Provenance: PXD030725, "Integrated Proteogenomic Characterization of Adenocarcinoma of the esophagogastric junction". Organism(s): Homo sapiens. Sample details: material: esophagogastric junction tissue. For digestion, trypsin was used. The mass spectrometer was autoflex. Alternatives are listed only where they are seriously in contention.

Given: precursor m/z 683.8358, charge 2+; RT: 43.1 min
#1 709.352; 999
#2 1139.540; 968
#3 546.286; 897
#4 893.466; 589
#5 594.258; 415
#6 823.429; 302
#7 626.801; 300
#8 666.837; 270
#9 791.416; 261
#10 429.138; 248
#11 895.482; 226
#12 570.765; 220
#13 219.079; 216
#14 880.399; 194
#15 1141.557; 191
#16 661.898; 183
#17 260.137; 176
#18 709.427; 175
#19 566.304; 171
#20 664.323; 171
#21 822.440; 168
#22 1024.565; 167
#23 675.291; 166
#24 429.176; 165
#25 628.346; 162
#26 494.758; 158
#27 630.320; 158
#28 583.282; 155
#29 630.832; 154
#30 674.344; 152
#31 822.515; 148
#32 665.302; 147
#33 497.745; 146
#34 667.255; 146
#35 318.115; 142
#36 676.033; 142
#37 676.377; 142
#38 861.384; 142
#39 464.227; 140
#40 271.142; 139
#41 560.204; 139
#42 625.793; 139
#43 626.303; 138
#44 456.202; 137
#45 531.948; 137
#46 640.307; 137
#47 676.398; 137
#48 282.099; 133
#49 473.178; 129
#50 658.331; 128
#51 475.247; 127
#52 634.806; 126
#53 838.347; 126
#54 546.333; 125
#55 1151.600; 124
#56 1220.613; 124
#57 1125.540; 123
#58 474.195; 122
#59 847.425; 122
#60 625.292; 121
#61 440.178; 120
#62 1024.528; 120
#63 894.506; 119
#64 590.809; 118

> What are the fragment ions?
y5 475.247, y6 546.286, y7 709.352, y8 822.440, y9 893.466, y10 1024.528, y11 1139.540, b4 474.195, b6 658.331, y12-H2O^2+ 625.292, y12-NH3^2+ 625.793, b6-H2O 640.307

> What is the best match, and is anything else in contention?
VQN(+0.98)MALYADVGGK, secure

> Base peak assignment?
Peak m/z 709.352 -> y7: the last 7 residues (YADVGGK), charge 1+.

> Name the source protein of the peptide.
Translocon-associated protein subunit delta (SSR4, P51571), residues 61 to 73.

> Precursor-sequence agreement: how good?
The m/z calculates to 683.8372, so the error is -2.1 ppm.

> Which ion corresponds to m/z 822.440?
mz=822.440; ion=y8; description=the last 8 residues (LYADVGGK), charge 1+